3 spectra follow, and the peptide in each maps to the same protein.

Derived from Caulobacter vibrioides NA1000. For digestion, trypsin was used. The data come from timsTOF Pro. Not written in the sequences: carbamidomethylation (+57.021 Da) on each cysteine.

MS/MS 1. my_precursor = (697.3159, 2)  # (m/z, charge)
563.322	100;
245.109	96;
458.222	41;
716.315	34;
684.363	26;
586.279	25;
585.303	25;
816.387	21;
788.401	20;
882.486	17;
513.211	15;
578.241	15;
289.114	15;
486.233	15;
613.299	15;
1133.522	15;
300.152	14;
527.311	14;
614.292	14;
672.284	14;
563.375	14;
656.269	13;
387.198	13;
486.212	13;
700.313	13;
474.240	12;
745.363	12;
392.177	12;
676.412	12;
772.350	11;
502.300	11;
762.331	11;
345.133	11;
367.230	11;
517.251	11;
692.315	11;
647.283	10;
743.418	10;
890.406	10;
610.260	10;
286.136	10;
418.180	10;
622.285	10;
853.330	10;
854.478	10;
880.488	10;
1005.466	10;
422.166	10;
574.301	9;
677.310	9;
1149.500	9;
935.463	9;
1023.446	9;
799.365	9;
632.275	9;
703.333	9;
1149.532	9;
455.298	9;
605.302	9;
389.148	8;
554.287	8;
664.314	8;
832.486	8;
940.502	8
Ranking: {"ADLASQMVGEFPE": "firm, 99%"}
Peak annotations: 245.109 -> y2, 286.136 -> int(VGE), 300.152 -> b3, 392.177 -> y3, 458.222 -> b5, 578.241 -> y5, 586.279 -> b6, 677.310 -> y6, 799.365 -> b8-NH3, 816.387 -> b8, 1023.446 -> y9, 1149.532 -> b11

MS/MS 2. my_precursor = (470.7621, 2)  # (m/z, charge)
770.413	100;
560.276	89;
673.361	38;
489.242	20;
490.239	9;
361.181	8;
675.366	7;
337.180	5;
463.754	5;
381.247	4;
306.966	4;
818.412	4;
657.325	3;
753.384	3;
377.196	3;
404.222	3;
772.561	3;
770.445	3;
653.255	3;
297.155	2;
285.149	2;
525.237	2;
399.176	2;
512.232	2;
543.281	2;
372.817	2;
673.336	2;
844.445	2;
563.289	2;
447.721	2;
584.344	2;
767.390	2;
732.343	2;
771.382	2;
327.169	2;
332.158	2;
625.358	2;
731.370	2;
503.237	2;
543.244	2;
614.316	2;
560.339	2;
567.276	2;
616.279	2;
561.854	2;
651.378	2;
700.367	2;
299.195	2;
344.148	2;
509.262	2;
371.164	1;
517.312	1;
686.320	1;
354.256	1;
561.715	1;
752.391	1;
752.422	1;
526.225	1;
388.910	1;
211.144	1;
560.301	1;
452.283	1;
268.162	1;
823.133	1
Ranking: {"GLPLAQADR": "firm, 99%"}
Peak annotations: 211.144 -> int(LP), 268.162 -> b3, 337.180 -> y6 2+, 344.148 -> y3-NH3, 361.181 -> y3, 377.196 -> y7-NH3 2+, 381.247 -> b4, 452.283 -> b5, 489.242 -> y4, 543.244 -> y5-NH3, 560.276 -> y5, 651.378 -> b7, 673.361 -> y6, 752.391 -> y7-H2O, 753.384 -> y7-NH3, 770.413 -> y7

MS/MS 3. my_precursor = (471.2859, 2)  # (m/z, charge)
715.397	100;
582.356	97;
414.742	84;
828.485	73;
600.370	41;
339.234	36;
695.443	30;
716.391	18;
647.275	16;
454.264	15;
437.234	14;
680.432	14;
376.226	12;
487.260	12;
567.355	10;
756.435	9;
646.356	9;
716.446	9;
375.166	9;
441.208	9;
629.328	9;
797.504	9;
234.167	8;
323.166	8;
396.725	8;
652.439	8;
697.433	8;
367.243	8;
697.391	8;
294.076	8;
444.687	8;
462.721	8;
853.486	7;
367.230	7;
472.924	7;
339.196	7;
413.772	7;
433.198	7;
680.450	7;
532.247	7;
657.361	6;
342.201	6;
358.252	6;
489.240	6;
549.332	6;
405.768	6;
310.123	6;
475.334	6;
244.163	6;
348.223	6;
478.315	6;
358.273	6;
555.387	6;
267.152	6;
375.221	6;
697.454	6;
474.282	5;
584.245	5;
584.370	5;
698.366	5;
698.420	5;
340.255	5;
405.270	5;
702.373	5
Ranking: {"LLDKPLKD": "firm, 98%"}
Peak annotations: 342.201 -> b3, 375.221 -> y3, 414.742 -> y7 2+, 454.264 -> y4-H2O, 549.332 -> b5-H2O, 567.355 -> b5, 582.356 -> y5-H2O, 600.370 -> y5, 652.439 -> a6, 680.432 -> b6, 697.391 -> y6-H2O, 698.366 -> y6-NH3, 715.397 -> y6, 828.485 -> y7

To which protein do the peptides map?
Glycine--tRNA ligase beta subunit (glyS, A0A0H3C804).

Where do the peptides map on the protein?
GLPLAQADR (58-66), ADLASQMVGEFPE (384-396), LLDKPLKD (624-631).

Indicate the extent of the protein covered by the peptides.
30 of its 692 residues (4%).